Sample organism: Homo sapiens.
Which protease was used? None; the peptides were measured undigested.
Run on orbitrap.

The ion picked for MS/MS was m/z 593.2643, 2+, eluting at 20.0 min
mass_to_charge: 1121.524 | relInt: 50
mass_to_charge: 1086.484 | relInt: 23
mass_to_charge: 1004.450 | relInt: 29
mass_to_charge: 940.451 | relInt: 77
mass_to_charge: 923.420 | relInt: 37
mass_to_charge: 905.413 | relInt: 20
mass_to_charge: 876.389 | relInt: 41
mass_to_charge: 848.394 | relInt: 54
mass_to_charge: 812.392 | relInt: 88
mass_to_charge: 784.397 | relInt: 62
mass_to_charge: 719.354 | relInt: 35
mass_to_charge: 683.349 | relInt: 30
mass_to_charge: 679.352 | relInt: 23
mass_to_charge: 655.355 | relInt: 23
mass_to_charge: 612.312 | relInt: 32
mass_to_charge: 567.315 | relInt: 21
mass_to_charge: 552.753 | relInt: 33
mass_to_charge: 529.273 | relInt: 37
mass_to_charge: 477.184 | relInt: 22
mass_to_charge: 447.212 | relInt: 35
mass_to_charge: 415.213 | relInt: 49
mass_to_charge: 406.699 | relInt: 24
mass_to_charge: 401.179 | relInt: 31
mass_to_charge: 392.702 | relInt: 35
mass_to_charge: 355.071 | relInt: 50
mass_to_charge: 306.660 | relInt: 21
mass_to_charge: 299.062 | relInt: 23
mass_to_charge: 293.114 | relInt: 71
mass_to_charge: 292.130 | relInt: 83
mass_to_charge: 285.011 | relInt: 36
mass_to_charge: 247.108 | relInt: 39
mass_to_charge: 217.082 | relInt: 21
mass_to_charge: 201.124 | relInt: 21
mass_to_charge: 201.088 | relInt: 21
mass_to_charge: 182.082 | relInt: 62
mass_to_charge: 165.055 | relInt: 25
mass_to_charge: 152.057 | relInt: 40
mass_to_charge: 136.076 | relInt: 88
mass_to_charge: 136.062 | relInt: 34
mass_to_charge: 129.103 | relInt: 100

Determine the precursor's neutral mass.
Applying (m/z − 1.00728) × 2 yields 1184.514 Da.

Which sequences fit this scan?
* DERKM(ox)AEQY: 99%

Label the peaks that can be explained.
182.082 [y1], 401.179 [b3], 529.273 [b4], 876.389 [b7], 1004.450 [b8], 292.130 [y2-H2O], 293.114 [y2-NH3], 612.312 [b5-CH4SO], 683.349 [b6-CH4SO], 812.392 [b7-CH4SO], 940.451 [b8-CH4SO], 217.082 [a2], 848.394 [a7], 136.076 [immonium Y]

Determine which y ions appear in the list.
y1.

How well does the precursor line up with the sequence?
Calculated m/z: 593.2639; error: +0.7 ppm.

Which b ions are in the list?
b3, b4, b7 and b8.

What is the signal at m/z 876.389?
At m/z 876.389: b7, corresponding to the first 7 residues (DERKMAE), charge 1+.